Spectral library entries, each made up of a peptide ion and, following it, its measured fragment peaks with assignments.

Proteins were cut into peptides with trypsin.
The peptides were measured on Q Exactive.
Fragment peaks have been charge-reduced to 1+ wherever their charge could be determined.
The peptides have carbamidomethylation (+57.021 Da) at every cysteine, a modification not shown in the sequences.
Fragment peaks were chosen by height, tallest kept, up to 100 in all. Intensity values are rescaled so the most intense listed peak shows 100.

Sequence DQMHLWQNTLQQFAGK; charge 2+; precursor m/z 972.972
101.071 16 [immonium Q]
110.071 99 [immonium H]
120.081 22 [immonium F]
128.082 3
129.066 6 [AG internal]
129.102 37 [y1-H2O]
130.086 13 [y1-NH3]
133.061 14
141.102 5
146.092 6
147.112 22 [y1]
155.093 3
159.092 6 [immonium W]
186.123 16 [y2-H2O]
187.107 4 [y2-NH3]
197.129 3
198.088 3
204.134 56 [y2]
209.056 3
216.097 6 [a2]
223.154 12 [HL-CO internal]
226.083 6 [b2-H2O]
227.066 5 [b2-NH3]
231.112 3
239.113 4
240.097 7
241.111 13 [MH-CO internal]
242.149 5 [LQ internal]
244.092 47 [b2]
248.139 5 [QF-CO internal]
251.150 24 [HL internal]
257.123 13 [QQ internal]
269.106 18 [MH internal]
275.171 54 [y3]
276.132 11 [QF internal]
315.145 3 [WQ internal]
330.143 3
336.131 3
347.171 5 [QFA internal]
375.132 5 [b3]
382.190 12 [MHL internal]
386.181 3
387.164 7
397.163 4 [QMH internal]
404.191 4 [QQF internal]
407.143 5
422.239 44 [y4]
425.157 5
437.225 3 [HLW internal]
467.168 6
484.196 43 [a4]
495.164 4 [b4-NH3]
512.191 100 [b4]
532.282 6
533.269 21 [y5-NH3]
538.240 4
550.299 15 [y5]
597.280 32 [a5]
607.261 3 [b5-H2O]
608.251 3 [b5-NH3]
625.274 65 [b5]
634.301 4 [b10(2+)]
643.314 6
660.341 5
661.330 15 [y6-NH3]
678.357 13 [y6]
679.328 3
696.323 5
762.348 4 [b12(2+)]
767.354 4
783.350 7
791.435 7 [y7]
811.352 25 [b6]
842.899 3
863.393 3
892.472 7 [y8]
939.406 18 [b7]
1006.523 17 [y9]
1053.440 5
1053.459 4 [b8]
1054.456 4 [b8 iso1]
1116.562 10 [y10-H2O]
1118.553 6
1134.584 18 [y10]
1136.493 21 [b9-H2O]
1154.485 9
1154.502 14 [b9]
1222.565 7
1249.552 7
1267.566 11 [b10]
1303.618 4 [y11-NH3]
1304.630 5 [y11-NH3 iso1]
1320.667 41 [y11]
1322.656 6
1377.620 4 [b11-H2O]
1395.621 9 [b11]
1433.745 22 [y12]
1523.672 3
1570.798 15 [y13]
1927.901 13
Estimated confidence: 0.99

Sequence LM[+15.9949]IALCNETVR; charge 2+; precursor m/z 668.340
102.055 5 [immonium E]
104.053 2 [immonium M]
110.071 13
120.080 22
129.102 36
130.086 13
133.061 2
136.075 57
141.102 2
143.117 100
147.112 19
157.134 4
159.076 11
169.061 3
169.096 2
169.133 16
171.112 43
173.092 4
175.118 23 [y1]
177.102 20
180.101 99
185.128 6
186.123 4
187.070 18
197.127 23 [b2-CH4SO]
199.071 4
200.139 6
201.086 6
201.123 7
205.097 6
212.103 7
214.119 4
214.155 2
215.140 3
218.149 21
221.090 3
223.109 4
226.083 3
229.118 3
233.132 9 [a2]
242.151 3
244.097 22
249.159 5
251.102 5
261.125 74 [b2]
286.138 42
297.155 4
308.125 6
310.212 4 [b3-CH4SO]
315.127 3
316.111 7
325.149 3
329.181 6
331.234 6
332.163 10 [M[+15.9949]IA internal]
374.209 16 [b3]
375.234 5 [y3]
382.170 3
403.199 3
418.266 20
421.211 2
430.157 3
445.248 6 [b4]
478.264 14
581.326 6
594.254 2
615.169 3
618.310 3 [y5]
636.345 6
638.348 59
689.358 13
737.415 14
778.344 34 [y6]
851.463 19
852.447 8
891.431 47 [y7]
945.443 2 [y8-NH3]
962.467 63 [y8]
980.496 9
1027.976 3
1051.519 6
1075.547 62 [y9]
1166.565 5
Estimated confidence: 0.99

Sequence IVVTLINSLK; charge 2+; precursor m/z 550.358
110.071 1
120.081 5
128.107 3
129.102 5 [y1-H2O]
130.087 4 [y1-NH3]
136.075 6
147.112 7 [y1]
159.076 2
171.149 4 [VV-CO internal]
173.128 7 [VT-CO internal]
175.086 2
183.113 4 [VT-H2O internal]
185.164 100 [a2]
187.144 4 [TL-CO internal]
199.144 2 [VV internal]
199.180 2 [LI-CO internal]
201.123 7 [VT internal]
202.082 3 [NS internal]
213.159 55 [b2]
215.138 6 [TL internal]
227.176 3 [LI internal]
228.134 2 [IN internal]
250.118 3
260.198 3 [y2]
282.181 1 [VVT-H2O internal]
296.196 11 [VTL-H2O internal]
297.154 5 [INS-H2O internal]
300.191 2 [VVT internal]
312.229 2 [b3]
314.206 5 [VTL internal]
315.165 5 [INS internal]
328.222 4 [TLI internal]
347.227 12 [y3]
385.281 2 [a4]
395.265 3 [b4-H2O]
398.202 1
399.296 1
409.280 2
410.241 1
413.275 2 [b4]
427.293 2
428.247 2 [LINS internal]
444.246 3 [y4-NH3]
461.269 18 [y4]
496.313 2
511.283 2
574.354 16 [y5]
610.351 2
687.437 20 [y6]
770.475 1 [y7-H2O]
788.483 28 [y7]
869.543 2 [y8-H2O]
870.527 1 [y8-NH3]
887.551 48 [y8]
986.610 5 [y9]
Estimated confidence: 0.99

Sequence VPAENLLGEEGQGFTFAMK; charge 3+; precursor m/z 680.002
101.071 3 [immonium Q]
102.055 10 [immonium E]
104.053 2 [immonium M]
110.071 3
120.081 15 [immonium F]
127.087 1
129.066 3
129.102 7 [y1-H2O]
130.050 1
130.086 5 [y1-NH3]
136.075 4
141.066 3
143.117 1
147.112 8 [y1]
155.081 1
159.076 2
159.091 3
169.060 4
169.097 2
170.044 1
171.112 1
173.092 1
173.128 1
175.118 2
177.102 1
183.076 2
185.128 2
186.087 5
187.071 9
187.087 1
187.107 1
197.128 2 [b2]
199.180 4
215.138 1
221.128 1
227.175 2
228.133 1
241.082 2
249.124 2
278.152 5 [y2]
288.134 2 [GFT-H2O internal]
297.119 2 [AEN-H2O internal]
298.104 1
298.140 3 [PAE internal]
306.144 1 [GFT internal]
315.129 1 [AEN internal]
320.162 1 [TFA internal]
341.217 1 [NLL internal]
349.190 4 [y3]
373.206 1
412.182 4 [PAEN internal]
429.201 1
453.234 1
481.239 1
496.259 6 [y4]
508.241 2
511.253 3 [b5]
524.251 2
525.267 7 [PAENL internal]
579.309 2
583.292 100
596.335 2 [a6]
597.304 6 [y5]
599.257 6
600.262 7
621.323 2
624.333 8 [b6]
709.324 3
720.391 2 [b7-NH3]
727.370 2
737.411 2 [b7]
744.369 4 [y6]
794.439 2 [b8]
801.398 13 [y7]
822.405 1
824.401 1
842.397 1
890.490 1
912.421 1 [y8-NH3]
923.479 3 [b9]
969.446 1 [y9-NH3]
986.465 4 [y9]
Estimated confidence: 0.99

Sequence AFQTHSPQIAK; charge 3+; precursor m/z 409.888
101.070 7 [immonium Q]
103.054 2
106.864 2
110.071 10 [immonium H]
114.298 1
120.080 100 [immonium F]
129.101 17 [y1-H2O]
130.085 13 [y1-NH3]
136.074 4
140.069 3
147.111 17 [y1]
165.101 5
173.127 21
178.887 1
184.106 4
191.116 40 [a2]
200.137 2 [y2-H2O]
201.122 5 [y2-NH3]
212.101 6
218.148 10 [y2]
219.109 4 [b2]
225.096 4 [HS internal]
226.117 6 [PQ internal]
239.111 3 [TH internal]
276.132 4 [FQ internal]
313.145 2 [SPQ internal]
331.152 4
331.231 4 [y3]
339.199 4 [PQI internal]
350.141 3
437.173 5
487.260 2
496.268 3 [y9-H2O(2+)]
551.623 1
556.342 11 [y5]
617.326 20
628.220 3
643.375 10 [y6]
662.280 4
715.342 4
762.420 4 [y7-H2O]
780.429 11 [y7]
881.464 2
974.494 6
992.509 7 [y9-NH3]
Estimated confidence: 0.99

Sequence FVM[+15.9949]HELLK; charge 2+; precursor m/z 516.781
101.071 5
102.055 5 [immonium E]
103.054 3
110.071 17 [immonium H]
120.081 100 [immonium F]
127.086 1
129.066 5
129.102 33 [y1-H2O]
130.086 32 [y1-NH3]
131.081 7
136.075 14
141.066 2
143.081 2
143.118 3
145.097 2
147.076 4
147.112 35 [y1]
155.117 2
157.060 2
158.092 2
159.076 7
166.085 2
171.076 2
171.112 1
173.128 5
175.072 2
175.118 12
177.101 2
183.112 2
187.143 2
193.108 2
197.128 3
199.071 2
199.180 2
201.086 2
201.123 3
207.112 2
215.139 4 [EL-CO internal]
217.081 2
219.149 59 [a2]
221.103 7
225.123 2 [EL-H2O internal]
228.097 3
234.145 3
239.114 2 [HE-CO internal]
242.149 2
242.185 2 [y2-H2O]
243.133 2 [EL internal]
246.109 2
247.143 11 [b2]
249.098 1 [HE-H2O internal]
249.159 1
260.196 8 [y2]
267.108 6 [HE internal]
285.100 10 [M[+15.9949]H internal]
303.177 4
330.182 2 [b3-CH4SO]
332.134 2
338.178 2
350.144 9
353.199 2
361.712 7
362.178 5 [HEL-H2O internal]
373.281 6 [y3]
380.192 4 [HEL internal]
386.200 1
408.187 2
414.144 8 [M[+15.9949]HE internal]
432.218 6
442.725 3
463.228 9
493.273 4 [HELL internal]
502.322 8 [y4]
503.244 2 [a4]
527.225 8 [M[+15.9949]HEL internal]
531.235 2 [b4]
545.302 13
568.285 2
576.310 6
596.275 2
626.293 2
632.283 1 [a5]
639.380 17 [y5]
640.298 2
658.384 3
660.276 9 [b5]
673.358 3
675.379 2
709.361 5 [b6-CH4SO]
722.419 30 [y6-CH4SO]
729.416 3
745.367 6 [a6]
771.388 2
773.363 8 [b6]
786.417 21 [y6]
821.481 5 [y7-CH4SO]
822.452 2 [b7-CH4SO]
873.469 3
885.479 11 [y7]
968.554 9
Estimated confidence: 0.99